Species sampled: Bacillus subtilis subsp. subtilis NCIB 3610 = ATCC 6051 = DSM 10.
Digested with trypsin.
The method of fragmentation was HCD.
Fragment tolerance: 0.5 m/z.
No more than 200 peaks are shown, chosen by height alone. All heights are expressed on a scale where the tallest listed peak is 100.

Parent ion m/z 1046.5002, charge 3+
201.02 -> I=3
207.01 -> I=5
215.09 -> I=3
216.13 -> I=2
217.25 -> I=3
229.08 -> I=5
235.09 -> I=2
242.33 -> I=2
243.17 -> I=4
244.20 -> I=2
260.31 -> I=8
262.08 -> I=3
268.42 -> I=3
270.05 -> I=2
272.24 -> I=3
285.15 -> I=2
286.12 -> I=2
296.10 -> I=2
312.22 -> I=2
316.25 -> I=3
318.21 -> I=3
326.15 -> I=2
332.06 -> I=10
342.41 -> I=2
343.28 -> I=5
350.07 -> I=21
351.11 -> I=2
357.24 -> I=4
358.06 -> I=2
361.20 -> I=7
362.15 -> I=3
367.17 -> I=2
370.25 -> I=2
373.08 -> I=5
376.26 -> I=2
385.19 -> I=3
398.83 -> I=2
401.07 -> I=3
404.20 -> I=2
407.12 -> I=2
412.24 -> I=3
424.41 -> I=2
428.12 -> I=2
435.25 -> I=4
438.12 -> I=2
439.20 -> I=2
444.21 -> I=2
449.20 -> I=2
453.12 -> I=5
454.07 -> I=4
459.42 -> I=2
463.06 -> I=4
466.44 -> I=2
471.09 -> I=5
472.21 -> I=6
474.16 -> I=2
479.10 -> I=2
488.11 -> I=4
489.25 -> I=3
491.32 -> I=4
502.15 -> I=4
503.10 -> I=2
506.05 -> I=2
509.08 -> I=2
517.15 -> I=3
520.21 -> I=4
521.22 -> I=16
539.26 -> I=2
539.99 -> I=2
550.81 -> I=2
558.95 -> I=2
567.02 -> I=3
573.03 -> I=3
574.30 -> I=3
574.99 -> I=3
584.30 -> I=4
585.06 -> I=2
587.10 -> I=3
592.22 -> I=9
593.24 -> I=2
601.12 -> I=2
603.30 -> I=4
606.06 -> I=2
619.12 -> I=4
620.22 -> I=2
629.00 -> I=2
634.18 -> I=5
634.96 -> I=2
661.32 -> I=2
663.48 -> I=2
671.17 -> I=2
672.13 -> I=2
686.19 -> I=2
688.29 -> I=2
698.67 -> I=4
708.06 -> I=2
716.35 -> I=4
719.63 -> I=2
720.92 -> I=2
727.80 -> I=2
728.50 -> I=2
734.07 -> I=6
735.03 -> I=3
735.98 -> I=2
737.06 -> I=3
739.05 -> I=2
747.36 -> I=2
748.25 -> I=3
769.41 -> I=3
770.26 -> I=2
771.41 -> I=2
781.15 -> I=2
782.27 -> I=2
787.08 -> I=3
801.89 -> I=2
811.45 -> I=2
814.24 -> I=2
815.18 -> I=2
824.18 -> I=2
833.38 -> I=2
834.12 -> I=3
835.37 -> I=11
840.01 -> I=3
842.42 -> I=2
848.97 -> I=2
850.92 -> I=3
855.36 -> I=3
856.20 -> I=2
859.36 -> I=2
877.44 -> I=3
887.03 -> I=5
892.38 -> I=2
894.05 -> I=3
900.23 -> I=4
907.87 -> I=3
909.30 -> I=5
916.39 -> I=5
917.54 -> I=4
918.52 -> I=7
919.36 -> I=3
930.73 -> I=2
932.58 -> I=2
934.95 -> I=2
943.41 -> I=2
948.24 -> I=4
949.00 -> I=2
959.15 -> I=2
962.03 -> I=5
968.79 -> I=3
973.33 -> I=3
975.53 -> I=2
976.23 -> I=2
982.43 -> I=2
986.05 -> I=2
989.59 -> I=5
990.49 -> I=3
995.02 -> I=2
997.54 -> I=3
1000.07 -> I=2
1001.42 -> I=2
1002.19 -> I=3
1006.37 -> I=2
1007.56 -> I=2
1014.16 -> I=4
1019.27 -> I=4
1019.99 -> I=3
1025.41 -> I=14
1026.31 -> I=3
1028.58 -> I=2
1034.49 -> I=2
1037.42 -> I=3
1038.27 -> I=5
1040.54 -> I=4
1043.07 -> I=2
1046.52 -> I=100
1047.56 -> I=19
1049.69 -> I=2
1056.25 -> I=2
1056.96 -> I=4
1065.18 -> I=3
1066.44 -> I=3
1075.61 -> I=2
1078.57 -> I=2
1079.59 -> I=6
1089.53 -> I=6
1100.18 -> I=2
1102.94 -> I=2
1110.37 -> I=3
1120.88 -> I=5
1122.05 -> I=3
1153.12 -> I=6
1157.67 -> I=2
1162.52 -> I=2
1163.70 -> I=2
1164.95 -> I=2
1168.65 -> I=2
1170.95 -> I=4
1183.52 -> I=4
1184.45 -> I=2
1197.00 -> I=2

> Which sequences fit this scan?
FSDLGVDVKEDDTM(ox)DITGHGAGNLIC(cam)TLK
P(correct): 99%
Runners-up: none

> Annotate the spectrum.
235.09 (b2), 260.31 (y2), 332.06 (b3-18), 350.07 (b3), 351.11 (b3 M+1), 361.20 (y3), 520.21 (b5), 521.22 (y4), 592.22 (y11^2), 747.36 (y6), 833.38 (b8), 835.37 (b24^3), 842.42 (b15^2), 918.52 (y8), 919.36 (y8 M+1), 989.59 (y9), 990.49 (y9 M+1), 1153.12 (y21^2), 1183.52 (y11), 1184.45 (y11 M+1)

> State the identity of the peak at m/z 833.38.
m/z 833.38, ion b8, the first 8 residues (FSDLGVDV), charge 1+.

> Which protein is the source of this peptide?
Uncharacterized protein YqjE (yqjE, P54542), residues 35 to 63.

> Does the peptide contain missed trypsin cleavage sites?
1 altogether: after K9.

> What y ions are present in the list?
y2, y3, y4, y6, y8, y9, y11 and y21.